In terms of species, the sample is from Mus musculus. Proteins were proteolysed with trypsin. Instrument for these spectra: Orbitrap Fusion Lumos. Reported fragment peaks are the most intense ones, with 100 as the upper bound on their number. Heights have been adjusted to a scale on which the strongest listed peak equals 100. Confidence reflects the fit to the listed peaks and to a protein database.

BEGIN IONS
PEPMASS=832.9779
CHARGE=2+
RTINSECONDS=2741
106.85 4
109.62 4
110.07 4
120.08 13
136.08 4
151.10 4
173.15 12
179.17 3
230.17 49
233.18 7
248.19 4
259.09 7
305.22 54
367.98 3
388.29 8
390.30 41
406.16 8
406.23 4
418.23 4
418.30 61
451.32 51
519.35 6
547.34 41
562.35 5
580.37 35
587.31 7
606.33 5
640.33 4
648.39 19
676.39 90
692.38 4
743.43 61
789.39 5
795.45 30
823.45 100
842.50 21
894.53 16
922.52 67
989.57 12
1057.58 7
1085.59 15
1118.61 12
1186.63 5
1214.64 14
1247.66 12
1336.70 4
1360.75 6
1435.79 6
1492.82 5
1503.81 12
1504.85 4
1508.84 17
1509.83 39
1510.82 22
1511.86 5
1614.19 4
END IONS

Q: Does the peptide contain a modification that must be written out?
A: Yes, specifically a TMTpro tag on the N-terminus and a TMTpro tag on K8.

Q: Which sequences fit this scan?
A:
1) [TMTpro]-IEEFVYEK[TMTpro]	very strong

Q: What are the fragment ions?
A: b4 (823.45), b3 (676.39), b5 (922.52), y3 (743.43), b1 (418.30), intact tag (305.22), y1 (451.32), b2 (547.34), a1 (390.30), y2 (580.37), y4 (842.50), a3 (648.39), a5 (894.53), b6 (1085.59), b7 (1214.64), Imm-F (120.08), y7 (1247.66), y5 (989.57), y6 (1118.61), int EEF (406.16), int EE (259.09), a2 (519.35), y2-H2O (562.35), a7 (1186.63), Imm-Y (136.08)

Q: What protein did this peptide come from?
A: Endophilin-B1 (Sh3glb1, Q9JK48), residues 75 to 82.

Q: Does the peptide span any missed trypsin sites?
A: None were missed.

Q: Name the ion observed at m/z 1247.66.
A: That peak, m/z 1247.66, is y7: the last 7 residues (EEFVYEK), charge 1+.

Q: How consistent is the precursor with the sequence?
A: Expected m/z 832.9732; deviation +5.7 ppm.